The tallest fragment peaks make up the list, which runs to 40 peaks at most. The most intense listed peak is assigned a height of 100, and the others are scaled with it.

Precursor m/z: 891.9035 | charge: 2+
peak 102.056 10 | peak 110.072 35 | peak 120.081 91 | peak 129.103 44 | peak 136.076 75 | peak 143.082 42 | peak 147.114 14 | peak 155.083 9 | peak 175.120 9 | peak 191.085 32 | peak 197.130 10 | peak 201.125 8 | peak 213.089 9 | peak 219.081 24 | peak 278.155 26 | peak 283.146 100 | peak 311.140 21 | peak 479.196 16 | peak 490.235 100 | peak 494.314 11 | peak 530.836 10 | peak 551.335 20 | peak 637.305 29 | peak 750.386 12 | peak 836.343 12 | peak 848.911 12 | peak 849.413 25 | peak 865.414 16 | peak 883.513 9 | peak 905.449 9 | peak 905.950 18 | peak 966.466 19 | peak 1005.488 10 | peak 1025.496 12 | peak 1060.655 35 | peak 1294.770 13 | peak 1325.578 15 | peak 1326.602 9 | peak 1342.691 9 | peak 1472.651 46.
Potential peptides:
1. FYFN[-17.0265]DFTDLFPDMK, uncertain
Peak annotations:
120.081 → immonium F
129.103 → y1-H2O+
136.076 → immonium Y
147.114 → y1+
213.089 → internal PD
278.155 → y2+
283.146 → a2+
311.140 → b2+
490.235 → y4+
637.305 → y5+
750.386 → y6+
865.414 → y7+
966.466 → y8+
1325.578 → y11+
1472.651 → y12+

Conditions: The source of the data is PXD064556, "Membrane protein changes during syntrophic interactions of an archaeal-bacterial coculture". The study's record names Nitratidesulfovibrio vulgaris str. Hildenborough and Methanococcus maripaludis S2. Recorded for this sample: material: whole cells; medium: CCMA medium, anaerobic, 37 °C; time: stationary phase. Proteolysis: trypsin. Run on Orbitrap Exploris 480, fragmented with HCD.